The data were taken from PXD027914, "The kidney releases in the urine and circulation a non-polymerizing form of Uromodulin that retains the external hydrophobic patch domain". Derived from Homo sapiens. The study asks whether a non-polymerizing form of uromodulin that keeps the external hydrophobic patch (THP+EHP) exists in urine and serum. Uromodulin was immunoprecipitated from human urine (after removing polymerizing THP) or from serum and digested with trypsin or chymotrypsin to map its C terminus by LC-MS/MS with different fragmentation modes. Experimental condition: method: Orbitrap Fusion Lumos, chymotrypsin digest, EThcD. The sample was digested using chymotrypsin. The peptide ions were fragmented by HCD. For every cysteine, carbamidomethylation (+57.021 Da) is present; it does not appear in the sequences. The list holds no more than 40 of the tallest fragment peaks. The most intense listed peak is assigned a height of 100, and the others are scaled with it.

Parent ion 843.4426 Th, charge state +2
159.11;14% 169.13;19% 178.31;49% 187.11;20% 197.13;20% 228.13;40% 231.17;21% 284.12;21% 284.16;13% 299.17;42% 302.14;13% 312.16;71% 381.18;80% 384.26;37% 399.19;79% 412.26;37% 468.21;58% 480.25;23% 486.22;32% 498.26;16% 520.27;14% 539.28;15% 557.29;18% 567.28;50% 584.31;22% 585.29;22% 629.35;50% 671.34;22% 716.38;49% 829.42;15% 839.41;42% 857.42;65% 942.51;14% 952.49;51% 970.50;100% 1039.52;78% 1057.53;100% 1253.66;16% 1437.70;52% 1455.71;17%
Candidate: AGVALGDSWISPVDSVL (firm, 99%)
Chemical formula: C76H120N18O25 | Calculated mass: 1684.8672 Da | Precursor error: +2.0 ppm | Matched intensity: 76% | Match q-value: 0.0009 | From protein: Retinoid-inducible serine carboxypeptidase (SCPEP1, Q9HB40) | Position in protein: 194-210 | Neutral mass: 1684.871 Da
Ion assignments:
159.11	SV-CO internal
169.13	PV-CO internal
187.11	SV internal
197.13	PV internal
228.13	b3
231.17	y2
284.12	VDS-H2O internal
284.16	SPV internal
299.17	b4
302.14	VDS internal
312.16	PVD internal
384.26	a5
399.19	SPVD internal
412.26	b5
498.26	PVDSV internal
584.31	b7
629.35	y6
671.34	b8
716.38	y7
829.42	a9
839.41	b9-H2O
857.42	b9
942.51	a10
952.49	b10-H2O
970.50	b10
1039.52	b11-H2O
1057.53	b11
1253.66	b13
1437.70	b15-H2O
1455.71	b15